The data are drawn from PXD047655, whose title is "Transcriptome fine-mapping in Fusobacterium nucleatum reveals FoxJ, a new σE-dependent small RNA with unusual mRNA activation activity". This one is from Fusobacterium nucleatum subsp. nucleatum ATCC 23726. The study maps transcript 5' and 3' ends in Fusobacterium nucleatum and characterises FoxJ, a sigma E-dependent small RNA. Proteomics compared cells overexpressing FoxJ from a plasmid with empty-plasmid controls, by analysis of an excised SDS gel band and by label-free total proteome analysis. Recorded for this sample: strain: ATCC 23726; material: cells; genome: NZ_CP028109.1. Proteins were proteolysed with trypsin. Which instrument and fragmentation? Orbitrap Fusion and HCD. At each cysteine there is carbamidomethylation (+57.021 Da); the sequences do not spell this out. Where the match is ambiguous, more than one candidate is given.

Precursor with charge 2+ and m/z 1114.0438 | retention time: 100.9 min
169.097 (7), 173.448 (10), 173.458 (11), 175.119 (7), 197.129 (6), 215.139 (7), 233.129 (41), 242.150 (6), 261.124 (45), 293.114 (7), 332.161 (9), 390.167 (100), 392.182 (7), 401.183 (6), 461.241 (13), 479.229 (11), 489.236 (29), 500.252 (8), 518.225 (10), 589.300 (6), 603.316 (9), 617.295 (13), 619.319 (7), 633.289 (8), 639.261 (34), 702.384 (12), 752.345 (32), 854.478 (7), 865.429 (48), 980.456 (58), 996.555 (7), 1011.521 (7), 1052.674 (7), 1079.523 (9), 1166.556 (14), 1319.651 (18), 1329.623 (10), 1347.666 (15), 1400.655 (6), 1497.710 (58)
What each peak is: y5 479.229 | y6 639.261 | y7 752.345 | y8 865.429 | y9 980.456 | y10 1079.523 | y11 1166.556 | y12 1329.623 | y13 1400.655 | y14 1497.710 | b3 242.150 | y2-17 261.124 | int(PA) 169.097 | int(VP) 197.129 | int(YE) 293.114 | int(PAY) 332.161 | int(PYE) 390.167 | int(YEV) 392.182 | int(PYEV) 489.236 | int(PAYSVN(deam)) 633.289
Top hit: AGIPYEVPAYSVN(deam)IICGSGMK
Confidence in the match: confident
Theoretical neutral mass: 2226.0701 Da | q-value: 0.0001 | From protein: Acetyl-CoA C-acetyltransferase (atoB, D5RE94) | Residues: 73-93 | Taxon: Fusobacterium nucleatum | Measured neutral mass: 2226.073 Da